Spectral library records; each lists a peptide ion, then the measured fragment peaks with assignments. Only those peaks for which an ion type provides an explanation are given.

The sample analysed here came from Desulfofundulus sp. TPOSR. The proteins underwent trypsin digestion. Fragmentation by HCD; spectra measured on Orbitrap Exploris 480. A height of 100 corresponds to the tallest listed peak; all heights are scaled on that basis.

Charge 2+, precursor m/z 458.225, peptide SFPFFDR
120.08 16 imm. F
175.12 18 y(1)
207.11 89 a(2)
217.14 23 int(FP-CO)
235.11 9 b(2)
245.13 14 int(FP)
341.17 64 y(5)²⁺
437.22 41 y(3)
584.29 64 y(4)
681.34 100 y(5)
Confidence: 95%

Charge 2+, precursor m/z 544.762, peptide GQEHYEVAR
110.07 31 imm. H
112.09 2 imm. R-NH3
158.09 6 a(2)
169.06 17 b(2)-NH3
175.12 20 y(1)
186.09 38 b(2)
229.13 5 y(2)-NH3
239.11 3 int(EH-CO)
246.16 8 y(2)
249.10 8 int(EH-H2O)
267.11 11 int(EH)
273.14 2 int(HY-CO)
298.10 5 b(3)-NH3
301.13 4 int(HY)
315.13 5 b(3)
345.23 16 y(3)
387.70 57 y(6)²⁺
430.17 3 int(EHY)
435.16 4 b(4)-NH3
443.22 20 y(7)-H2O²⁺
474.27 39 y(4)
507.25 9 y(8)-H2O²⁺
507.74 17 y(8)-NH3²⁺
516.25 4 y(8)²⁺
535.75 7 parent-H2O²⁺
536.25 19 parent-NH3²⁺
587.26 7 a(5)
615.25 8 b(5)
637.33 100 y(5)
716.30 2 a(6)
744.30 9 b(6)
757.36 3 y(6)-NH3
774.39 62 y(6)
843.37 6 b(7)
885.43 7 y(7)-H2O
903.44 56 y(7)
914.41 5 b(8)
Confidence: 99%

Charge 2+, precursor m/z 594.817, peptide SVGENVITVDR
102.06 2 imm. E
159.08 4 int(GE-CO)
159.11 87 a(2)
169.10 2 b(2)-H2O
175.12 16 y(1)
186.12 15 int(NV-CO)
187.07 8 int(GE)
187.11 26 b(2)
214.12 5 int(NV)
244.13 25 b(3)
273.12 2 y(2)-NH3
290.15 4 y(2)
301.12 9 int(GEN)
345.18 3 a(4)
355.16 3 b(4)-H2O
372.19 5 y(3)-NH3
373.17 4 b(4)
389.22 5 y(3)
400.18 6 int(VGEN)
469.21 2 b(5)-H2O
470.19 6 b(5)-NH3
490.26 35 y(4)
568.28 4 b(6)-H2O
569.26 3 b(6)-NH3
586.30 6 parent-NH3²⁺
603.35 69 y(5)
702.42 19 y(6)
799.44 3 y(7)-NH3
816.46 38 y(7)
984.52 3 y(9)-H2O
985.51 5 y(9)-NH3
1002.53 100 y(9)
Confidence: 99%